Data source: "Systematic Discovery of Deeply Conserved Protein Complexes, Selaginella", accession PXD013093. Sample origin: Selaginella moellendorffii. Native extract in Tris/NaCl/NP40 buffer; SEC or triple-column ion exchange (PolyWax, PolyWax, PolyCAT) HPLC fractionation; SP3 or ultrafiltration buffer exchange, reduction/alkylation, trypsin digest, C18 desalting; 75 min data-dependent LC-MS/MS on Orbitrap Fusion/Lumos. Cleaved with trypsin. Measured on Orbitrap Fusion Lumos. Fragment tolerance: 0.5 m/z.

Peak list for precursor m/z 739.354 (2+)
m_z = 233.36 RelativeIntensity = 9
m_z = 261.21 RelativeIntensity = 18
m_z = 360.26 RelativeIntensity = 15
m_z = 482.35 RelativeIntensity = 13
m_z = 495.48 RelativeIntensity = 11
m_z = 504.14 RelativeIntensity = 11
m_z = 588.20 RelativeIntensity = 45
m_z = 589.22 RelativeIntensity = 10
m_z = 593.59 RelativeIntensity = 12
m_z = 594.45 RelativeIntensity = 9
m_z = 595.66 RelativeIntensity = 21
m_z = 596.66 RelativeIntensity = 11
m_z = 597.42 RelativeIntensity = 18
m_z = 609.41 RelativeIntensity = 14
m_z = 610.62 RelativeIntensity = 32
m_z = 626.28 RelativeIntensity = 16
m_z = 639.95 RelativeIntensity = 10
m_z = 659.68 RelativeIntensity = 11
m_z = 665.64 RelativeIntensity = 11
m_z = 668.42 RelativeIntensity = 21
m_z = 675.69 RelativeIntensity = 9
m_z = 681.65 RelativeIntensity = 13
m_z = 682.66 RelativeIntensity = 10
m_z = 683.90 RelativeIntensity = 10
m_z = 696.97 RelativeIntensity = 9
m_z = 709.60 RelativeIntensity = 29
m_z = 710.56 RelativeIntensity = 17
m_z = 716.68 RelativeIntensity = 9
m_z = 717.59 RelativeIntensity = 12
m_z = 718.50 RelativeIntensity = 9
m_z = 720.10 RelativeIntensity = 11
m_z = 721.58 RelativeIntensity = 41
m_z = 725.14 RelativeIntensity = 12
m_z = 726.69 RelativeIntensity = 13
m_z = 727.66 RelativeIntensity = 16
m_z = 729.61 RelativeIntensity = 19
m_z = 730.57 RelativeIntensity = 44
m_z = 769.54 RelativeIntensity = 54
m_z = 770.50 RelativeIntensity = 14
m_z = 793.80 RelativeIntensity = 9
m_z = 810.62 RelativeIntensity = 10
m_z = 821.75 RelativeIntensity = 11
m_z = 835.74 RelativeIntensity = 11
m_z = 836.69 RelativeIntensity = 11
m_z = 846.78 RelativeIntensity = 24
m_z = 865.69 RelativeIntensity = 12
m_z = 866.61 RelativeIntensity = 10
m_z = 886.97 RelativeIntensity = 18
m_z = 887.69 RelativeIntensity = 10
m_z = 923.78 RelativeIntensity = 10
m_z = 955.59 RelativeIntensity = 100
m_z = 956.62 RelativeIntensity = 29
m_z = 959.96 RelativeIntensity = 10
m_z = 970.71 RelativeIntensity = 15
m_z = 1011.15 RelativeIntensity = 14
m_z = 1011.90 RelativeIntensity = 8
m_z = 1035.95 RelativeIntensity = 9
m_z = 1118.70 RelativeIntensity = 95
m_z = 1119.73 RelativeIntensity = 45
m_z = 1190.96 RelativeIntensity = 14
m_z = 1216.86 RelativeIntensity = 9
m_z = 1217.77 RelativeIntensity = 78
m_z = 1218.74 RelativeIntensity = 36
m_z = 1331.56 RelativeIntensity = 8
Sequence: LFVYWTADGYDK 99%
Mods: none | Elemental formula: C72H96N14O20 | Monoisotopic mass: 1476.6925 Da | Matched intensity: 55% | Bonds covered: 9 of 11 | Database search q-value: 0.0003 | Measured neutral mass: 1476.693 Da
Identified fragments:
m_z = 233.36 RelativeIntensity = 9 assignment = a2
m_z = 261.21 RelativeIntensity = 18 assignment = b2
m_z = 360.26 RelativeIntensity = 15 assignment = b3
m_z = 482.35 RelativeIntensity = 13 assignment = y4
m_z = 495.48 RelativeIntensity = 11 assignment = a4
m_z = 504.14 RelativeIntensity = 11 assignment = none
m_z = 588.20 RelativeIntensity = 45 assignment = none
m_z = 589.22 RelativeIntensity = 10 assignment = none
m_z = 593.59 RelativeIntensity = 12 assignment = none
m_z = 594.45 RelativeIntensity = 9 assignment = none
m_z = 595.66 RelativeIntensity = 21 assignment = none
m_z = 596.66 RelativeIntensity = 11 assignment = none
m_z = 597.42 RelativeIntensity = 18 assignment = y5
m_z = 609.41 RelativeIntensity = 14 assignment = y10++
m_z = 610.62 RelativeIntensity = 32 assignment = none
m_z = 626.28 RelativeIntensity = 16 assignment = none
m_z = 639.95 RelativeIntensity = 10 assignment = none
m_z = 659.68 RelativeIntensity = 11 assignment = none
m_z = 665.64 RelativeIntensity = 11 assignment = none
m_z = 668.42 RelativeIntensity = 21 assignment = y6
m_z = 675.69 RelativeIntensity = 9 assignment = none
m_z = 681.65 RelativeIntensity = 13 assignment = a5
m_z = 682.66 RelativeIntensity = 10 assignment = none
m_z = 683.90 RelativeIntensity = 10 assignment = none
m_z = 696.97 RelativeIntensity = 9 assignment = none
m_z = 709.60 RelativeIntensity = 29 assignment = b5
m_z = 710.56 RelativeIntensity = 17 assignment = b5 13C
m_z = 716.68 RelativeIntensity = 9 assignment = none
m_z = 717.59 RelativeIntensity = 12 assignment = none
m_z = 718.50 RelativeIntensity = 9 assignment = none
m_z = 720.10 RelativeIntensity = 11 assignment = none
m_z = 721.58 RelativeIntensity = 41 assignment = none
m_z = 725.14 RelativeIntensity = 12 assignment = none
m_z = 726.69 RelativeIntensity = 13 assignment = none
m_z = 727.66 RelativeIntensity = 16 assignment = none
m_z = 729.61 RelativeIntensity = 19 assignment = none
m_z = 730.57 RelativeIntensity = 44 assignment = parent-H2O++
m_z = 769.54 RelativeIntensity = 54 assignment = y7
m_z = 770.50 RelativeIntensity = 14 assignment = y7 13C
m_z = 793.80 RelativeIntensity = 9 assignment = none
m_z = 810.62 RelativeIntensity = 10 assignment = b6
m_z = 821.75 RelativeIntensity = 11 assignment = none
m_z = 835.74 RelativeIntensity = 11 assignment = none
m_z = 836.69 RelativeIntensity = 11 assignment = none
m_z = 846.78 RelativeIntensity = 24 assignment = none
m_z = 865.69 RelativeIntensity = 12 assignment = none
m_z = 866.61 RelativeIntensity = 10 assignment = none
m_z = 886.97 RelativeIntensity = 18 assignment = none
m_z = 887.69 RelativeIntensity = 10 assignment = none
m_z = 923.78 RelativeIntensity = 10 assignment = none
m_z = 955.59 RelativeIntensity = 100 assignment = y8
m_z = 956.62 RelativeIntensity = 29 assignment = y8 13C
m_z = 959.96 RelativeIntensity = 10 assignment = none
m_z = 970.71 RelativeIntensity = 15 assignment = none
m_z = 1011.15 RelativeIntensity = 14 assignment = none
m_z = 1011.90 RelativeIntensity = 8 assignment = none
m_z = 1035.95 RelativeIntensity = 9 assignment = none
m_z = 1118.70 RelativeIntensity = 95 assignment = y9
m_z = 1119.73 RelativeIntensity = 45 assignment = y9 13C
m_z = 1190.96 RelativeIntensity = 14 assignment = none
m_z = 1216.86 RelativeIntensity = 9 assignment = b10
m_z = 1217.77 RelativeIntensity = 78 assignment = y10
m_z = 1218.74 RelativeIntensity = 36 assignment = y10 13C
m_z = 1331.56 RelativeIntensity = 8 assignment = b11